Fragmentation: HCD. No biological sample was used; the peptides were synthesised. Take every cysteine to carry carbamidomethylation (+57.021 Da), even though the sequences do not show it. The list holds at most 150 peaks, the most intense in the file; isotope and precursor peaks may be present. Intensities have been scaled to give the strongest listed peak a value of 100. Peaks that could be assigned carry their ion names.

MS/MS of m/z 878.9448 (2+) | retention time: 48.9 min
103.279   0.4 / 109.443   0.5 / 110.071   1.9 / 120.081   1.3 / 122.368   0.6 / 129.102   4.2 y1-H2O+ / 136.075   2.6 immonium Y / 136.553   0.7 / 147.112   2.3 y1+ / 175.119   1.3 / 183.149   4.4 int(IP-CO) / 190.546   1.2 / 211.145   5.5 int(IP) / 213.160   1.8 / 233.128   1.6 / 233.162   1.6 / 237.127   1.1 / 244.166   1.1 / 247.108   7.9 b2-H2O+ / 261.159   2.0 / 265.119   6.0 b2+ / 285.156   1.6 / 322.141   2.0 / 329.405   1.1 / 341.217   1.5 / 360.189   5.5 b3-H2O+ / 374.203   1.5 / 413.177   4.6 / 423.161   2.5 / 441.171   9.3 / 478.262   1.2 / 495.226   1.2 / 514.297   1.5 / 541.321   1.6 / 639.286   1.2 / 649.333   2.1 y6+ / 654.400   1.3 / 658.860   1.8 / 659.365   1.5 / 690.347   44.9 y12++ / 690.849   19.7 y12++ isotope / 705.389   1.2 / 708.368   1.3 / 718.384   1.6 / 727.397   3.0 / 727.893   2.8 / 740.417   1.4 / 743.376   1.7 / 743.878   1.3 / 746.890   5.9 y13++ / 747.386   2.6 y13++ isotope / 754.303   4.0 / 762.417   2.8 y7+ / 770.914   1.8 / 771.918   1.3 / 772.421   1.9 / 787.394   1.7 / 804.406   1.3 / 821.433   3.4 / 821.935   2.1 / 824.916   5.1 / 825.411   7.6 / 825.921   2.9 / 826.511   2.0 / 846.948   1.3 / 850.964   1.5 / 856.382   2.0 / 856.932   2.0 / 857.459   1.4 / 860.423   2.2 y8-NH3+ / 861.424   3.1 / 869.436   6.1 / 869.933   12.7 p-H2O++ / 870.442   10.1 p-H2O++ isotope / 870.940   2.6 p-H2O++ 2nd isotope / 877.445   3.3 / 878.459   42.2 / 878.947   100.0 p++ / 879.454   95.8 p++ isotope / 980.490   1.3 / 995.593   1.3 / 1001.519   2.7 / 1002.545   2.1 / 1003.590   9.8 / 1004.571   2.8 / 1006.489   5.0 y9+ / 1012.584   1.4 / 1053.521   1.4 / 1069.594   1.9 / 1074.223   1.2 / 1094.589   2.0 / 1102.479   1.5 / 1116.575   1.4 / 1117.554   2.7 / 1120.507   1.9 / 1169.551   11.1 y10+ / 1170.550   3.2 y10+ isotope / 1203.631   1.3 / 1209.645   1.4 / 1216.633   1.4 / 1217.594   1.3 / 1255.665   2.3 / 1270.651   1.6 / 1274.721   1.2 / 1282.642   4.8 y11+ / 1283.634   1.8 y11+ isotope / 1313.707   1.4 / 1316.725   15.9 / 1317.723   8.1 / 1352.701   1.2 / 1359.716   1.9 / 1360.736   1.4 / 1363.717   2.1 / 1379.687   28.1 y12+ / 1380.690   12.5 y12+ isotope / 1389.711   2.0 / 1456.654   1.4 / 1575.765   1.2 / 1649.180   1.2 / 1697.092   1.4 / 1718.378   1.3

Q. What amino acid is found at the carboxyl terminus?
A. The residue is lysine (K).

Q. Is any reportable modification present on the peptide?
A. The answer is no.

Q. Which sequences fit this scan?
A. YTIPLYEDLCTGALK (very high, 99%)

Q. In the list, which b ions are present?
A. b2.

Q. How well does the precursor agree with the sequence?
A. The calculated value is m/z 878.9449, and the resulting error is -0.2 ppm.

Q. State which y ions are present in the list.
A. y1, y6, y7, y9, y10, y11, y12 and y13.